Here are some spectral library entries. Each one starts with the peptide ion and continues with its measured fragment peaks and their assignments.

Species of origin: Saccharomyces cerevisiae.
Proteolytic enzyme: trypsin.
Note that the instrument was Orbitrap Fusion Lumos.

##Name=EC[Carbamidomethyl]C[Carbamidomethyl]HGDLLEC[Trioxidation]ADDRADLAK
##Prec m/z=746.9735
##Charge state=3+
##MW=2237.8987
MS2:
218.150 19 = y2
331.234 17 = y3
337.203 14 = y6++
394.717 49 = y7++
446.261 7 = y4
452.230 100 = y8++
458.199 13 = ADDR internal
487.749 90 = y9++
517.298 12 = y5
563.245 19 = y10++
569.159 6 = b4-H2O
573.226 17
587.170 6 = b4
642.320 7
644.263 14
686.310 7
713.645 7
720.225 6
741.207 27 = b6-H2O
757.347 18
759.218 21 = b6
788.425 6 = y7
795.257 6
826.297 6
828.384 10
844.307 10 = a7
854.291 27 = b7-H2O
872.302 32 = b7
903.452 8 = y8
957.391 5 = a8
967.375 20 = b8-H2O
985.385 25 = b8
1096.417 29 = b9-H2O
1114.427 34 = b9
1125.482 12 = y10
1139.459 7
1157.469 8
1165.438 9
1183.449 9
1236.477 8
$$$$
Assignment confidence: 0.90